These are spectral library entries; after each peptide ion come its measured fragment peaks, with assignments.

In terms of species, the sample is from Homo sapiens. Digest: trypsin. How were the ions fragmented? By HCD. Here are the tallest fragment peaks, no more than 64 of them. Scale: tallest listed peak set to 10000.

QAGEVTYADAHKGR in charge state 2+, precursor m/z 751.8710
(1018.5064;10000) (y9)
(568.3313;6001) (y5)
(917.4606;4580) (y8)
(187.0714;4492) (internal GE)
(754.3953;3718) (y7)
(1117.5743;3396) (y10)
(1303.6385;3191) (y12)
(742.8654;2954) (prec-H2O 2+)
(369.1405;2788) (b4-NH3)
(368.1563;2710) (b4-H2O)
(683.3580;2416) (y6)
(172.1082;1996) (a2)
(386.1667;1805) (b4)
(200.1029;1637) (b2)
(182.0925;1583) (b2-H2O)
(155.0817;1449)
(232.1403;1416) (y2)
(360.2353;1343) (y3)
(509.7567;1234) (y9 2+)
(497.2945;1115) (y4)
(569.2562;1080) (b6-NH3)
(183.0764;1074) (b2-NH3)
(341.1452;1023)
(551.2453;973)
(440.2130;904)
(467.2241;798) (b5-H2O)
(286.1396;784) (internal GEV)
(258.1084;757) (internal AGE)
(154.0976;751)
(340.1612;750)
(459.2325;728) (y8 2+)
(1374.6770;688) (y13)
(175.1191;641) (y1)
(257.1240;595) (b3)
(239.1140;581) (b3-H2O)
(652.3244;575) (y12 2+)
(468.2054;573) (b5-NH3)
(733.8586;558)
(422.2035;541)
(1246.6108;537) (y11)
(1000.4923;529) (y9-H2O)
(266.1611;521) (internal HK)
(559.2883;520) (y10 2+)
(201.1242;451) (internal VT)
(212.1030;409)
(237.1236;399)
(900.4420;391)
(568.2700;389) (b6-H2O)
(550.2626;364)
(1100.5605;359)
(485.2364;348) (b5)
(240.0979;338) (b3-NH3)
(666.3357;337) (y6-NH3)
(480.2684;325) (y4-NH3)
(240.1347;320)
(129.1022;314)
(337.1982;311) (internal AHK)
(377.7015;306) (y7 2+)
(1286.6313;295)
(357.1772;281) (internal AGEV)
(439.2309;279)
(343.2088;271) (y3-NH3)
(183.1131;270) (internal VT-H2O)
(351.1306;250)
Assignment confidence: very high, 99%